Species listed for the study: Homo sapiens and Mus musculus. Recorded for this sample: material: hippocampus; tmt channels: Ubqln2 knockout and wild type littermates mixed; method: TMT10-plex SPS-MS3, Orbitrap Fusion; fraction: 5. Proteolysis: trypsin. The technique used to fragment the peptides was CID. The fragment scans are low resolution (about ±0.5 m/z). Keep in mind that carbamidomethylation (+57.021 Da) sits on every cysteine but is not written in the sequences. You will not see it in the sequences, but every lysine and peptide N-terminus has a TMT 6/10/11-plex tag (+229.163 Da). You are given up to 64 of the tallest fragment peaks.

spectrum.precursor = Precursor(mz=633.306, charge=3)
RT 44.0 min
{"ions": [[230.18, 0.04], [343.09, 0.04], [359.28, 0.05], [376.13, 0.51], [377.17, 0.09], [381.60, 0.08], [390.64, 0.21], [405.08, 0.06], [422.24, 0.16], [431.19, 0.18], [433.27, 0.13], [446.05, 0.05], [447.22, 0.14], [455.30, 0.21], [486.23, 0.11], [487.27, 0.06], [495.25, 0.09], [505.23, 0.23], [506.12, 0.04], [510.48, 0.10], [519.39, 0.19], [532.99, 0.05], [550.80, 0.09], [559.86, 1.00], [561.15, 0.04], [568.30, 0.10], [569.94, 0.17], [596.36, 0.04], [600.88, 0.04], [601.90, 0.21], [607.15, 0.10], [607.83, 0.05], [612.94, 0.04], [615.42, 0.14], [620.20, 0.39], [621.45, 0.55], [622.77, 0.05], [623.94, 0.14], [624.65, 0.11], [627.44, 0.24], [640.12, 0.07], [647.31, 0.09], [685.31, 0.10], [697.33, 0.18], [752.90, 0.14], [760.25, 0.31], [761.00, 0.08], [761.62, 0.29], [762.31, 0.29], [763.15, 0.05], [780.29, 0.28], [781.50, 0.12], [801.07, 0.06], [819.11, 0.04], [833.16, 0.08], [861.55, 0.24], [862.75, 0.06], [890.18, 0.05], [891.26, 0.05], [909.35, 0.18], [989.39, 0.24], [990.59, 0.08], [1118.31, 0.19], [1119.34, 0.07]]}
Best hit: CQELTQECDEK (99%)
Modifications: only the fixed ones
Molecular formula: C71[13C]8H130N18[15N]2O29S2
Backbone bonds with an ion: 8 of 10
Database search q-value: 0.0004
Protein match: Intraflagellar transport protein 81 homolog (Ift81, O35594)
Protein's organism: Mus musculus
Neutral mass: 1896.896 Da
Residues whose order the peaks leave open: C1-E3
Identified fragments:
m/z 359.28: y1-NH3
m/z 376.13: y1
m/z 377.17: y1 isotope
m/z 390.64: y4++
m/z 422.24: b5-H2O++
m/z 431.19: b5++
m/z 455.30: y5++
m/z 486.23: b6-H2O++
m/z 495.25: b6++
m/z 505.23: y2
m/z 506.12: y2 isotope
m/z 519.39: y6++
m/z 550.80: b7-H2O++
m/z 559.86: b7++
m/z 569.94: y7++
m/z 620.20: y3
m/z 627.44: parent-H2O+++
m/z 647.31: b3
m/z 697.33: b9++
m/z 752.90: b10-H2O++
m/z 760.25: b4
m/z 761.62: b10++
m/z 780.29: y4
m/z 861.55: b5
m/z 909.35: y5
m/z 989.39: b6
m/z 990.59: b6 isotope
m/z 1118.31: b7
m/z 1119.34: b7 isotope